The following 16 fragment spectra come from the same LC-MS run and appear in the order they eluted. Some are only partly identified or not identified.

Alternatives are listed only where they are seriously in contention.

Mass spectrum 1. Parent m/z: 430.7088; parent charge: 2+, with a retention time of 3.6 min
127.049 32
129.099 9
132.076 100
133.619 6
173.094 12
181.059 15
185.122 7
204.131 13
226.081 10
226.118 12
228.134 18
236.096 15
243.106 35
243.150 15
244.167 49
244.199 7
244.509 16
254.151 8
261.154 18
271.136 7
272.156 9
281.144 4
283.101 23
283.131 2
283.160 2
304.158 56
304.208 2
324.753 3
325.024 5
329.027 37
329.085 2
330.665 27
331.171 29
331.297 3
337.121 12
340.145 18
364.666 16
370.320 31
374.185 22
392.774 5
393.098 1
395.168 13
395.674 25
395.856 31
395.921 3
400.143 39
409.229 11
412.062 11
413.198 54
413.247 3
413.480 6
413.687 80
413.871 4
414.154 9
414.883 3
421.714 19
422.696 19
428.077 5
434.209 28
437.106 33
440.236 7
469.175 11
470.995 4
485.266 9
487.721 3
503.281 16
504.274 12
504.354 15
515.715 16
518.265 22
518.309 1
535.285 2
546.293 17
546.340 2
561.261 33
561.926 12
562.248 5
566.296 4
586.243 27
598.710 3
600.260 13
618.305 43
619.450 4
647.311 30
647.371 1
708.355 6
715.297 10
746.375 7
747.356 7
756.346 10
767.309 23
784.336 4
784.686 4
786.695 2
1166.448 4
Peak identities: 261.15 [y2 +NK]; 503.28 [y4 +EI]; 618.31 [y5 +D]; 746.38 [y6 +Q]; 243.11 [b2 +NQ]; 600.26 [b5 +DEI]; 485.27 [y4-H2O]; 226.08 [b2-NH3]
Peptide call: NQDEINK
Confidence: 90%
Other contenders: -
From protein: Protein TFG (TFG, Q92734)

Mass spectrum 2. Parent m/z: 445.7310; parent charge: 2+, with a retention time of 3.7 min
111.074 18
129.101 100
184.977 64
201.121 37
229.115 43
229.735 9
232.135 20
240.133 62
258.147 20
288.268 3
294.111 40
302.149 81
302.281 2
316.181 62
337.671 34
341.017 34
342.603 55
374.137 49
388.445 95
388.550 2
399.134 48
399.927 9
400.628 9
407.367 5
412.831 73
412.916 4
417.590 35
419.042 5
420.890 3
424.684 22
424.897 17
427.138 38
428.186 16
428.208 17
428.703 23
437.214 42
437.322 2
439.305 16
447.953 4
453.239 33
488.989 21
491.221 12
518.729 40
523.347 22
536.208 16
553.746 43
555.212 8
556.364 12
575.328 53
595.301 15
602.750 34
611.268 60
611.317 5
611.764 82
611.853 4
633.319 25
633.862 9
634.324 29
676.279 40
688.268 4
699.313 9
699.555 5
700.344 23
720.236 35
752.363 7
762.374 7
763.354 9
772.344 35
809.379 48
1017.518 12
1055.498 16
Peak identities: nothing assigned
Peptide call: none found

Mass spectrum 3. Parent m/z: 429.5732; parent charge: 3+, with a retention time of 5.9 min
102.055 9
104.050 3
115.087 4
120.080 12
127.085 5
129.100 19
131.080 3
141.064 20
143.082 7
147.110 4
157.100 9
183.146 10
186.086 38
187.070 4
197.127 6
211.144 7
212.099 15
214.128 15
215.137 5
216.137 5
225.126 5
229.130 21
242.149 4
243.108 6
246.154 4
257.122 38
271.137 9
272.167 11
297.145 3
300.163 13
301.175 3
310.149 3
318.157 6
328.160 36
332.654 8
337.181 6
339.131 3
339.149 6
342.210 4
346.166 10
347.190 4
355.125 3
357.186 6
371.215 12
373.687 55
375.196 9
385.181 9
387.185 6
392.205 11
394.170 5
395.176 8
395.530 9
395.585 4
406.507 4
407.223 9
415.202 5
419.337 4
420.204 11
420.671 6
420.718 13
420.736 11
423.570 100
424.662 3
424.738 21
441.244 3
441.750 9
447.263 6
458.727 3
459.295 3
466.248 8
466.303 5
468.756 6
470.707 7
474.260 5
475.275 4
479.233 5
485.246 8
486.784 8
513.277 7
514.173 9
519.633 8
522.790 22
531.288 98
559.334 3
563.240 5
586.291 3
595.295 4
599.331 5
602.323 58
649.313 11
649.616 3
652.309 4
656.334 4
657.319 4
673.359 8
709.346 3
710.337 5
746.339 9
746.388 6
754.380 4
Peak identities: nothing assigned
Peptide call: no peptide assigned
Seems to contain ions of: GGAAAGVEAR [z=2] - 186.09 [b3]; 246.15 [y2]; 257.12 [b4]; 328.16 [b5]; 375.20 [y3]; 385.18 [b6]; 531.29 [y5]; 602.32 [y6]; 673.36 [y7]

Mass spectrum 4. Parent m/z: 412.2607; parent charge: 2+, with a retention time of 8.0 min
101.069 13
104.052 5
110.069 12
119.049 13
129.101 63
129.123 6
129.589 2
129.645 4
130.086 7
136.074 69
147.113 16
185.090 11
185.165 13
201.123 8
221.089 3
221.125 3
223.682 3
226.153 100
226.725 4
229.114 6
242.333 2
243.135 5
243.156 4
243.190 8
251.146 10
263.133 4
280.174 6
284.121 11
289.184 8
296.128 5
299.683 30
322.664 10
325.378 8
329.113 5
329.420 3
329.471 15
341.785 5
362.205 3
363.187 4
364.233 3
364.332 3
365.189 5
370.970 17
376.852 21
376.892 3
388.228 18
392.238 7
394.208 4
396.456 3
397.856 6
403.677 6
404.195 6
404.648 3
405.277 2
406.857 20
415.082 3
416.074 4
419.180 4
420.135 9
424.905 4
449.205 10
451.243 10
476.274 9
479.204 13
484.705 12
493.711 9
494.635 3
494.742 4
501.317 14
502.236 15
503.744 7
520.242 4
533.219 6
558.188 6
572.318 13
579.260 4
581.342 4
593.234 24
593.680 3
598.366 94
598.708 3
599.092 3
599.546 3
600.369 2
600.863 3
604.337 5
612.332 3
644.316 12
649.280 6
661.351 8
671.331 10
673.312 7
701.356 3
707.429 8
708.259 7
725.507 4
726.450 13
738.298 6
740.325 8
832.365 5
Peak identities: 147.11 [y1 +K]; 501.32 [y4 +PRT]; 598.37 [y5 +P]; 299.68 [y5(2+)]; 726.45 [y6 +K]; 226.15 [b2 +PK]; 129.10 [y1-H2O]; 130.09 [y1-NH3]; 581.34 [y5-NH3]; 280.17 [b5-NH3(2+)]
Peptide call: PKPPRTK
Confidence: 25%
Other contenders: PKPINVR - 10%; something else - 65%

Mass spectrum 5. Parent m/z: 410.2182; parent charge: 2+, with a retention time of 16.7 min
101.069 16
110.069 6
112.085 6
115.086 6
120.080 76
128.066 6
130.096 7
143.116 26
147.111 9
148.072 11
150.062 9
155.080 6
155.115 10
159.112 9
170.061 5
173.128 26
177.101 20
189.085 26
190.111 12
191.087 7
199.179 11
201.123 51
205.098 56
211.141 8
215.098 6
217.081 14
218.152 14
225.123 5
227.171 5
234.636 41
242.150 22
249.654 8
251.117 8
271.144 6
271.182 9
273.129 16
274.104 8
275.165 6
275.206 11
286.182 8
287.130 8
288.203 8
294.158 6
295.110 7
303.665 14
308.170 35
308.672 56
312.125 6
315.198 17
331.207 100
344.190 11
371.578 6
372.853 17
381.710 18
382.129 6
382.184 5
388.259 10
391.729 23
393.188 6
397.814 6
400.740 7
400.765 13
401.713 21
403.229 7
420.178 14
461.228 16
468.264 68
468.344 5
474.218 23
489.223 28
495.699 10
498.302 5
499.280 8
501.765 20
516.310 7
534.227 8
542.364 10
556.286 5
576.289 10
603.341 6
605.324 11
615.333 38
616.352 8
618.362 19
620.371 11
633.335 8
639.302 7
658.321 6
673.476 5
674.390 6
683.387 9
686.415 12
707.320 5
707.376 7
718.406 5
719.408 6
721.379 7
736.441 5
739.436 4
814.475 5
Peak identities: 331.21 [y3 +GVR]; 468.26 [y4 +H]; 234.64 [y4(2+)]; 615.33 [y5 +F]; 308.17 [y5(2+)]; 205.10 [b2 +GF]; 489.22 [b4 +FH]; 177.10 [a2]; 461.23 [a4]; 110.07 [imm H]; 120.08 [imm F]
Peptide call: GFFHGVR
Confidence: 90%
Other contenders: -
From protein: Tricarboxylate transport protein, mitochondrial (SLC25A1, P53007)
Another precursor seems to contribute: VTSEGAGLQLQK [z=3] - 147.11 [y1]; 201.12 [b2]; 474.22 [b5]; 516.31 [y4]; 686.42 [y6]; 814.48 [y8]

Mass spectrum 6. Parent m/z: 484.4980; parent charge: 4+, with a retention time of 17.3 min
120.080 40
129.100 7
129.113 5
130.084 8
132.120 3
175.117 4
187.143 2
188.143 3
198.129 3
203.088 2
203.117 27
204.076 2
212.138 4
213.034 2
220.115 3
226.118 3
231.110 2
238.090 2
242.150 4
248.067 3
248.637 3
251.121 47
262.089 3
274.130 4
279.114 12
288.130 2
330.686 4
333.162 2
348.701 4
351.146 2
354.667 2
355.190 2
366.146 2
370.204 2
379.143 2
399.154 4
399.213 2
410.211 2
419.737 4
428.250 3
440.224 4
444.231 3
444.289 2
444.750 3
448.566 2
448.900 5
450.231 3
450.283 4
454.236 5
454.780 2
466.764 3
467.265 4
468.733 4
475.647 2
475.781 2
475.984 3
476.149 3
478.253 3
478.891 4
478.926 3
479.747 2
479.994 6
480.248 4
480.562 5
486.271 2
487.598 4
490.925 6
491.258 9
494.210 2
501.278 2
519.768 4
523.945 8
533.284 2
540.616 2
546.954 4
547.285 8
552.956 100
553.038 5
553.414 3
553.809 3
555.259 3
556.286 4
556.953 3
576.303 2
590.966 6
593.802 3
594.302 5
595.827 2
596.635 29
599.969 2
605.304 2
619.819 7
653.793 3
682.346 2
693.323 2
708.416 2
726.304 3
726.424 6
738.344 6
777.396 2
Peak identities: nothing assigned
Peptide call: unassigned

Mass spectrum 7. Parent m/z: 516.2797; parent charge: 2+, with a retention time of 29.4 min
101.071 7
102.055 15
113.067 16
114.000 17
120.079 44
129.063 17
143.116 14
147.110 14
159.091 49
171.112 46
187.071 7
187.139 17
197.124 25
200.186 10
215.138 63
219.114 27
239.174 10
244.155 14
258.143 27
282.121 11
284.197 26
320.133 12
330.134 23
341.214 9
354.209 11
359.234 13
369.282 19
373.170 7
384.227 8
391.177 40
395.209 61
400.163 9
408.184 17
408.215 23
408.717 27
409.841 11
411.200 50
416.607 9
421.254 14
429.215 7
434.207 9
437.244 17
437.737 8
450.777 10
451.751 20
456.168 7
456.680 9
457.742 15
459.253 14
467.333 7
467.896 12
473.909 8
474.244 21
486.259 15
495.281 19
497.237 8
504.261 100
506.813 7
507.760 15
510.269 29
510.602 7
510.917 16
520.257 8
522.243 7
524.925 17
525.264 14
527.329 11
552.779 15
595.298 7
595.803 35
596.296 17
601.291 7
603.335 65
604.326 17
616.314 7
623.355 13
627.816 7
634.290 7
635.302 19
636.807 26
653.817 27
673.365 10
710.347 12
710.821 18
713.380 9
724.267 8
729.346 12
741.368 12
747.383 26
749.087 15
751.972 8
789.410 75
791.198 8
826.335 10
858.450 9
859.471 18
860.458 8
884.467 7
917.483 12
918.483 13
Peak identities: 147.11 [y1 +K]; 391.18 [y3 +DE]; 504.26 [y4 +I]; 603.34 [y5 +V]; 789.41 [y6 +W]; 395.21 [y6(2+)]; 451.75 [y7(2+) +L]; 429.22 [b3 +ELW]; 258.14 [y2-H2O]; 373.17 [y3-H2O]; 486.26 [y4-H2O]; 411.20 [b3-H2O]; 510.27 [b4-H2O]; 623.36 [b5-H2O]; 102.06 [a1]; 215.14 [a2]; 507.76 [p-NH3(2+)]; 159.09 [imm W]
Peptide call: ELWVIDEK
Confidence: 75%
Other contenders: something else - 25%
Another precursor seems to contribute: IGLINDMVR [z=2] - 171.11 [b2]; 284.20 [b3]; 634.29 [y5]; 747.38 [y6]; 860.46 [y7]; 917.48 [y8]

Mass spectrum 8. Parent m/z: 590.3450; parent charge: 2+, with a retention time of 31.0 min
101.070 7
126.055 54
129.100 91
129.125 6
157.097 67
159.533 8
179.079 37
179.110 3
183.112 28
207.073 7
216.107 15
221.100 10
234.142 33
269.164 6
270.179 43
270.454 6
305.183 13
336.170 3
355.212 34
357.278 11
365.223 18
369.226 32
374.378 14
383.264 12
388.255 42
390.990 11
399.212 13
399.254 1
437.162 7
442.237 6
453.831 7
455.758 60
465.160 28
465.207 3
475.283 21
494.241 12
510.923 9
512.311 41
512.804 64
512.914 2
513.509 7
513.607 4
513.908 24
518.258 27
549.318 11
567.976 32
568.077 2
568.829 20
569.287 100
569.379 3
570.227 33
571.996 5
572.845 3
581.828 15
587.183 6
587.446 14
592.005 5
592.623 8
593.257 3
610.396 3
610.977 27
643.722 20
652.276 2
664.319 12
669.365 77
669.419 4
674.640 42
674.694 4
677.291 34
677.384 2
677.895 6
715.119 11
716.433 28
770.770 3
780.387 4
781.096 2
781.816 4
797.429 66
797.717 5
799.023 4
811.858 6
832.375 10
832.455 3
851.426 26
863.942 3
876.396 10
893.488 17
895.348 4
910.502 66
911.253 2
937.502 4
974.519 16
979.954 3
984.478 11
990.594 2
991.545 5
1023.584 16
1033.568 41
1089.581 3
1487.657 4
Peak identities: nothing assigned
Peptide call: unassigned

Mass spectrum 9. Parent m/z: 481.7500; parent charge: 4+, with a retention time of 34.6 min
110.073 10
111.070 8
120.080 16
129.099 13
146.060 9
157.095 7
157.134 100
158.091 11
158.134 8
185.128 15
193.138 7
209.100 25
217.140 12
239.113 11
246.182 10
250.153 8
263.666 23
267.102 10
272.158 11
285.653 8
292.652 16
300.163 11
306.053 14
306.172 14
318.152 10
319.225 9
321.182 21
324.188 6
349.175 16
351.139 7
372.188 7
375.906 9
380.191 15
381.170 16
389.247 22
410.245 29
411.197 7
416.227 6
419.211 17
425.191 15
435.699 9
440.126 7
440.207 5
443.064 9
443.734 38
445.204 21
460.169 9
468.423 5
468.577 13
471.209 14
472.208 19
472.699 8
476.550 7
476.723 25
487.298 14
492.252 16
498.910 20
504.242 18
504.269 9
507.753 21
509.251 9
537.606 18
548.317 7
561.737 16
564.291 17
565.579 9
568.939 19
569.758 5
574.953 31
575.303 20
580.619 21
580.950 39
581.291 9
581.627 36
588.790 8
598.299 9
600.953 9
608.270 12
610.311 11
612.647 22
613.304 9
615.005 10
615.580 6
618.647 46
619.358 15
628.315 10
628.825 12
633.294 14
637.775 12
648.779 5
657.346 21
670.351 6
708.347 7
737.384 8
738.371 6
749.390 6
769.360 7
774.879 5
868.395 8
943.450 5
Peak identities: 389.25 [y3 +LTR]; 504.27 [y4 +D]; 507.75 [y8(2+)]; 564.29 [y9(2+) +L]; 628.32 [y10(2+) +Q]; 419.21 [y10(3+)]; 737.38 [y12(2+) +AF]; 537.61 [y13(3+) +H]; 580.62 [y14(3+) +E]; 185.13 [b2 +AL]; 588.79 [b10(2+)]; 158.09 [y1-NH3]; 157.13 [a2]; 380.19 [int. LEH]; 110.07 [imm H]; 120.08 [imm F]; 580.95 [y14(3+) iso1]
Peptide call: ALEHAFQLEHIMDLTR
Confidence: 99%
Other contenders: -
From protein: Cytoplasmic dynein 1 heavy chain 1 (DYNC1H1, Q14204)

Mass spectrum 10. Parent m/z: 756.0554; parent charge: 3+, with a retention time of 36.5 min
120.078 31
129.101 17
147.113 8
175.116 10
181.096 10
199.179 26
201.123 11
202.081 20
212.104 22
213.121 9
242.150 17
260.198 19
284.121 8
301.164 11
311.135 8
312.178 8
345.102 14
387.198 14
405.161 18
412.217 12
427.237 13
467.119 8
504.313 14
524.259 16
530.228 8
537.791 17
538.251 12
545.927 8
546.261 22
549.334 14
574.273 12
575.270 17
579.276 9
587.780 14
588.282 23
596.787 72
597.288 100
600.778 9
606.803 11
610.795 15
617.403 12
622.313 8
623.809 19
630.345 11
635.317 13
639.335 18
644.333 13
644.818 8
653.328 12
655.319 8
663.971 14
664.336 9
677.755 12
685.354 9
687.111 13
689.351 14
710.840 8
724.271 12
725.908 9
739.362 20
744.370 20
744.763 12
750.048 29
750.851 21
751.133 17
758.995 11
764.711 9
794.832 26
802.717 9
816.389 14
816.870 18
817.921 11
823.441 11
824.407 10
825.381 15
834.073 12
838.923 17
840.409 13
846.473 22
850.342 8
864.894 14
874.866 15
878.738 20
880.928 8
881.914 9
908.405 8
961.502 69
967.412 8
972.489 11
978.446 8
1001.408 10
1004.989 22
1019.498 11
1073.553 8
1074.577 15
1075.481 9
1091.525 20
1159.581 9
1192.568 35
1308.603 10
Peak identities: nothing assigned
Peptide call: no reliable match

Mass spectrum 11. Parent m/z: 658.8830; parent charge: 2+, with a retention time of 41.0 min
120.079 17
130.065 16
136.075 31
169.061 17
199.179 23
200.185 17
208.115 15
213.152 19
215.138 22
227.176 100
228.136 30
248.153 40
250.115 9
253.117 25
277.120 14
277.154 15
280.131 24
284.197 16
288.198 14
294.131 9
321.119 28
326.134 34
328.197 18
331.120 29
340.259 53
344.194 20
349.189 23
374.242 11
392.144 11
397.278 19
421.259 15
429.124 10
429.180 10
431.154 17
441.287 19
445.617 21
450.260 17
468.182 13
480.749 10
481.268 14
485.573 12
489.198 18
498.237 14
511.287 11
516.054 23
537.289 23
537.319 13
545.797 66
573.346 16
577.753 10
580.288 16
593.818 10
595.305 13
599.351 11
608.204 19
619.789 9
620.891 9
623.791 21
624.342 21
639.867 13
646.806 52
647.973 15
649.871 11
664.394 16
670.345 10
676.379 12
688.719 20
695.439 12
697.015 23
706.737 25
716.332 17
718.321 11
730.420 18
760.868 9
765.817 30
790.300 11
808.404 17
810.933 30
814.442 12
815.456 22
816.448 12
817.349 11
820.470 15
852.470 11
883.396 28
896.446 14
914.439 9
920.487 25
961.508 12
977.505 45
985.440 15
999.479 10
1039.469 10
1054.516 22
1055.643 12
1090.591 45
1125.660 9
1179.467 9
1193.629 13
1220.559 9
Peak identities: nothing assigned
Peptide call: unidentified

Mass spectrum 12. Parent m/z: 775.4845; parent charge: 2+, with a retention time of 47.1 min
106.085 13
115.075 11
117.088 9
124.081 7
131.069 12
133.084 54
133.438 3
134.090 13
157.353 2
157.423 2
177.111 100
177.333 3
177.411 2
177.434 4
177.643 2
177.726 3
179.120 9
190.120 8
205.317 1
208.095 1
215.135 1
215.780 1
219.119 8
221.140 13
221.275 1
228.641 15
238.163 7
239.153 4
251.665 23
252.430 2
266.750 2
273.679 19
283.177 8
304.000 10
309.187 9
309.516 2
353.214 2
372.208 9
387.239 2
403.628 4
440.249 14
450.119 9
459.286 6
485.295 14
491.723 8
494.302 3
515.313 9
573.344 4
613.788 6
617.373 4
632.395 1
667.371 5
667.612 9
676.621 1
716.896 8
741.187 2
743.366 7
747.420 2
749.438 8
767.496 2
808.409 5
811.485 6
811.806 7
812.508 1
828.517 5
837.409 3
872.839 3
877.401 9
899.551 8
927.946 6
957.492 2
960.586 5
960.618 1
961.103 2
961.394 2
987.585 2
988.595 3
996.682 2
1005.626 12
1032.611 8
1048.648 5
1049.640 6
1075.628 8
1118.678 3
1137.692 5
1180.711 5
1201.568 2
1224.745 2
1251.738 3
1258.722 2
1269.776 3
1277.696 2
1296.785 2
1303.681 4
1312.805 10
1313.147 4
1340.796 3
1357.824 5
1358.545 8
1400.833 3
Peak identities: nothing assigned
Peptide call: not identified

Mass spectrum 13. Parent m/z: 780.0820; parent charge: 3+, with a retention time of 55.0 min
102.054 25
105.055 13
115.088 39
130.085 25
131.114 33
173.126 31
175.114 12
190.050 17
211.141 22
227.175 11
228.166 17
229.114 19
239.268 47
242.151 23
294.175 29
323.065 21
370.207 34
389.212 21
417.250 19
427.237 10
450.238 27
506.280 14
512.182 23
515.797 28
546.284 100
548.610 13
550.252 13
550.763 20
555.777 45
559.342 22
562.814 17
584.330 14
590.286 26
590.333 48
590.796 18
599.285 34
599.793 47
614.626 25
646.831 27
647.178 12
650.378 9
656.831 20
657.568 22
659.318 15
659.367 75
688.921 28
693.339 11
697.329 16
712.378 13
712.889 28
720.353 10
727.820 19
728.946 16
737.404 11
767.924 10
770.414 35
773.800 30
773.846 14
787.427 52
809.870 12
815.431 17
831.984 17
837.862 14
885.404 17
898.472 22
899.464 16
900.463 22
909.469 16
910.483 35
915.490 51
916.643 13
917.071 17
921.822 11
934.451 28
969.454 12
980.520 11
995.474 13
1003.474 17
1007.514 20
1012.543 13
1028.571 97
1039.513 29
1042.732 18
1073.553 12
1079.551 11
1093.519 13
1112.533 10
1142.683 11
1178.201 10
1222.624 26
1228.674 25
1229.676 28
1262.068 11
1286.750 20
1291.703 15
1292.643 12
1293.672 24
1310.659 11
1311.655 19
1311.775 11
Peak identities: nothing assigned
Peptide call: no reliable match

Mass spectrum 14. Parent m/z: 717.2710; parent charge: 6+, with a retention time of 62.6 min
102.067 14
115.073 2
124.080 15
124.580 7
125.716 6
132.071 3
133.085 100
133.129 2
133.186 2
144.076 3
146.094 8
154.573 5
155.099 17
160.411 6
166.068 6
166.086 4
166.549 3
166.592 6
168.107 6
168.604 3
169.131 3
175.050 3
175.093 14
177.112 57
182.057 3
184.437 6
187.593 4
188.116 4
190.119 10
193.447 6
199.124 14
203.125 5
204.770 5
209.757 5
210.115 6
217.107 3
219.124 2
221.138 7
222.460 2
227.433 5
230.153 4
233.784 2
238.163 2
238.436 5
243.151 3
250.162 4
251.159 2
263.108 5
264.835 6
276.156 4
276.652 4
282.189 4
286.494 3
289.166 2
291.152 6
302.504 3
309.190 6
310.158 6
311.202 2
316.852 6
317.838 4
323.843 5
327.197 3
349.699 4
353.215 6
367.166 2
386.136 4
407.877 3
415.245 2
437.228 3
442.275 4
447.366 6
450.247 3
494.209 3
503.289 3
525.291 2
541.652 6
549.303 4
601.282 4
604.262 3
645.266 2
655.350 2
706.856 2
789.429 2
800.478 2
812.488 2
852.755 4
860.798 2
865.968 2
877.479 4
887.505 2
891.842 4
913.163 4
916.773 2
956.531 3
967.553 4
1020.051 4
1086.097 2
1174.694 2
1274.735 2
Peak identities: nothing assigned
Peptide call: none found

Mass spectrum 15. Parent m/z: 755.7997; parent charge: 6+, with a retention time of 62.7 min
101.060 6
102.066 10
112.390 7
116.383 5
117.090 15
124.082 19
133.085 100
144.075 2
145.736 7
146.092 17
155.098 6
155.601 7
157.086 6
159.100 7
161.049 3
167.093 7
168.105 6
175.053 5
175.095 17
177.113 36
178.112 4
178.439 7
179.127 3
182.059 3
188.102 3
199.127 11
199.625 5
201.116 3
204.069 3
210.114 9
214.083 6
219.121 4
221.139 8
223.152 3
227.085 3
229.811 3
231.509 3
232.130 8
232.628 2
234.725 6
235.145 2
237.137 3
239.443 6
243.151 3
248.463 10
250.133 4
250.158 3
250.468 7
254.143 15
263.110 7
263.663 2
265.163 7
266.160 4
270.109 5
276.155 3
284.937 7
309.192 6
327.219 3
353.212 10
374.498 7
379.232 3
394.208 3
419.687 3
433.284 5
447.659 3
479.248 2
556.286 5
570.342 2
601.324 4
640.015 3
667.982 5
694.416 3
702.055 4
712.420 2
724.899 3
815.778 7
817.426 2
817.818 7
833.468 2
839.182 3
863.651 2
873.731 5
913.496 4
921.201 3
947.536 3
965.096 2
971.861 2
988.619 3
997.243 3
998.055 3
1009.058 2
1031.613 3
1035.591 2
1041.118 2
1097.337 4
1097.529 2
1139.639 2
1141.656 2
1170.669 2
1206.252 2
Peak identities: nothing assigned
Peptide call: unknown

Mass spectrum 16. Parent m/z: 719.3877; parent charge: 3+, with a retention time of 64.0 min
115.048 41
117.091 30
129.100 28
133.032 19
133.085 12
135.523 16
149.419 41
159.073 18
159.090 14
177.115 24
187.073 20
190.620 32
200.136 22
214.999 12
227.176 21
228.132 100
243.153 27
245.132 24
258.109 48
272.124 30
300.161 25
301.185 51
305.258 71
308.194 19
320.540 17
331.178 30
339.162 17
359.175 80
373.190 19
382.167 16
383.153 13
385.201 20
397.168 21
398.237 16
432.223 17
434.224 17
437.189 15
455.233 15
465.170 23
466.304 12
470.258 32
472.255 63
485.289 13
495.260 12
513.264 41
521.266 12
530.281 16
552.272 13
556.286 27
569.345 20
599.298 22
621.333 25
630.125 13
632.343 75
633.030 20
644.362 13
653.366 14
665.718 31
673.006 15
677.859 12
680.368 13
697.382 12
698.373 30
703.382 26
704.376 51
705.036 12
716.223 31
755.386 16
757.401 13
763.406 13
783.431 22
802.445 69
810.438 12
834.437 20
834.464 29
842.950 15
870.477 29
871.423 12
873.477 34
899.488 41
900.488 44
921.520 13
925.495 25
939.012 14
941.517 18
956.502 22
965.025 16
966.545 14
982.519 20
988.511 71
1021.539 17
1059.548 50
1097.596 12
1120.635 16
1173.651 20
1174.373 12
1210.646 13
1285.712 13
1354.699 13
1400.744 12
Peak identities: nothing assigned
Peptide call: unassigned

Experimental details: Origin (species): Homo sapiens. Sample conditions: strain: HepaRG; material: differentiated HepaRG cells. Digested with trypsin. Tandem mass spectra were obtained on 6550 iFunnel Q-TOF LC/MS.